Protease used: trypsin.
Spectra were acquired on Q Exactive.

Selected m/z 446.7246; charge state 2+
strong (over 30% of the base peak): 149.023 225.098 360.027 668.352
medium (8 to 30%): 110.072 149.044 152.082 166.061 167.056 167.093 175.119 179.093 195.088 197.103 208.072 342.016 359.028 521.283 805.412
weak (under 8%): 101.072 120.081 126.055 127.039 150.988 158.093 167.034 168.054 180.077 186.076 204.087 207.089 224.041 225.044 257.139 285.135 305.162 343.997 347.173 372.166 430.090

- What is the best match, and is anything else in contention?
  - SHFAQFR, 0.99

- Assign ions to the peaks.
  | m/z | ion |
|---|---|
| 668.352 | y5 |
| 225.098 | b2 |
| 521.283 | y4 |
| 110.072 | imm. H |
| 197.103 | a2 |
| 175.119 | y1 |
| 805.412 | y6 |
| 372.166 | b3 |
| 207.089 | b2-H2O |
| 120.081 | imm. F |
| 158.093 | y1-NH3 |
| 347.173 | int(FAQ) |
| 305.162 | y2-NH3 |
| 101.072 | imm. Q |
| 257.139 | int(HF-CO) |
| 285.135 | int(HF) |

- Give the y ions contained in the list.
  y1, y4, y5 and y6.